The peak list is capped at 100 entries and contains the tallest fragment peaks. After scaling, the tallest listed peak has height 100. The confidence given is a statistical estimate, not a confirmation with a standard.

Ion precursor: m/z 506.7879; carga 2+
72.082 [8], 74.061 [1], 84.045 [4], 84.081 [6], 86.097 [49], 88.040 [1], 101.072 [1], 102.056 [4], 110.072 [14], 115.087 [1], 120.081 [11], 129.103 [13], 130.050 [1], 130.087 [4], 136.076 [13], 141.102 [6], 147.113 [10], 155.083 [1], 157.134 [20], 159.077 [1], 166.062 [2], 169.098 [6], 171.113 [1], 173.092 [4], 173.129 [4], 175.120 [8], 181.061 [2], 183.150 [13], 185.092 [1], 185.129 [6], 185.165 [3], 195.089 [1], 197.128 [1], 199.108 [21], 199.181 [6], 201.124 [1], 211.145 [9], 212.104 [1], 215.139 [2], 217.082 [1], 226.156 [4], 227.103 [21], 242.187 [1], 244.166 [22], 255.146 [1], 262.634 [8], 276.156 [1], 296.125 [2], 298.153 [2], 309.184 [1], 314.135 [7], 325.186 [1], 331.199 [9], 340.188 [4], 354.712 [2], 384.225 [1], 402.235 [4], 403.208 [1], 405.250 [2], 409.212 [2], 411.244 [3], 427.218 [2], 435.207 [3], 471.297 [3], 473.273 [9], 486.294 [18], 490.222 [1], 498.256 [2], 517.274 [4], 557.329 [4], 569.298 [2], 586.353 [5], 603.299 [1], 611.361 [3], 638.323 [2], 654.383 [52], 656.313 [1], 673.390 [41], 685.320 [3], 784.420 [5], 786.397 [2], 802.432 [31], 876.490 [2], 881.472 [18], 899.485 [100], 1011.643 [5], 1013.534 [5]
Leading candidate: LPESLAASPK
Probability correct: 0.99
Elemental formula: C45H77N11O15 | Protein: Biotin carboxylase (SMACR_09567, A0A8S8ZG96) | Protein positions: 152-161 | Taxon: Sordaria macrospora | Measured neutral mass: 1011.561 Da
Ion assignments:
84.045	imm. E-H2O
84.081	imm. K-NH3
86.097	imm. L/I
102.056	imm. E
129.103	y1-H2O
130.087	y1-NH3
147.113	y1
157.134	internal LA-CO
159.077	internal AS
173.129	internal SL-CO
183.150	a2
185.092	internal SP
185.129	internal LA
199.108	internal PE-CO
201.124	internal SL
211.145	b2
217.082	internal ES
226.156	y2-H2O
227.103	internal PE
244.166	y2
296.125	internal PES-H2O
314.135	internal PES
331.199	y3
340.188	b3
384.225	y4-H2O
402.235	y4
409.212	b4-H2O
427.218	b4
473.273	y5
498.256	internal PESLA
569.298	internal PESLAA
586.353	y6
673.390	y7
784.420	y8-H2O
802.432	y8
881.472	y9-H2O
899.485	y9

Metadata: The material is from Sordaria macrospora. Sample conditions: material: mycelium; medium: biomalt maize medium (BMM), liquid; time: 3 days growth; extract: anti-TagRFP-T pulldown, in-gel tryptic digest. Proteins were cut into peptides with trypsin. MS instrument: Q Exactive HF. These are deconvoluted peaks, so an ion of higher charge, the precursor included, can appear at its 1+ m/z.